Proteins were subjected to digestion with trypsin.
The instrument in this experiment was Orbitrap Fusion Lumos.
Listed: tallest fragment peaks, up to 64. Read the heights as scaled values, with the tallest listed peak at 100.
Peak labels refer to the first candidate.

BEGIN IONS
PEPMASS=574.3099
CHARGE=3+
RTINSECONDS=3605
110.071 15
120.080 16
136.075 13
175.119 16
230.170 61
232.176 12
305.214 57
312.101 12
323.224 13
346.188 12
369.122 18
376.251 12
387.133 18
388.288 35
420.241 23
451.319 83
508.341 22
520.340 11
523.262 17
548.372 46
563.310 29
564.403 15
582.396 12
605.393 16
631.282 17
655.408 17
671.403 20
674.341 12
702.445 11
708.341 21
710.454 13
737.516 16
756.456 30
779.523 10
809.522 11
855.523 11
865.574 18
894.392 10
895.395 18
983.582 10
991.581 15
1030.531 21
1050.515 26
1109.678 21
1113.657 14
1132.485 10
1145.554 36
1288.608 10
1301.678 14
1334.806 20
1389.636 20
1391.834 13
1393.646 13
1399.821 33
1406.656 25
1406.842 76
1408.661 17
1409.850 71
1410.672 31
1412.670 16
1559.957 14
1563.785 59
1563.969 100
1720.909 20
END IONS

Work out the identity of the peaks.
451.319 y1 | 508.341 y2 | 671.403 y3 | 1301.678 y8 | 420.241 b1 | 346.188 b3^2 | 1050.515 b6 | 674.341 b3-17 | 1720.909 precursor | 120.080 imm F | 136.075 imm Y | 305.214 tag ion

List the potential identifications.
[TMTpro]-DDRFPDYGK[TMTpro] (near certain, 99%)
Probable second peptide in the scan: [TMTpro]-K[TMTpro]QVTGFK[TMTpro]/3 at m/z 574.04, with 655.408 y3 | 756.456 y4 | 855.523 y5 | 865.574 b2 | 983.582 y6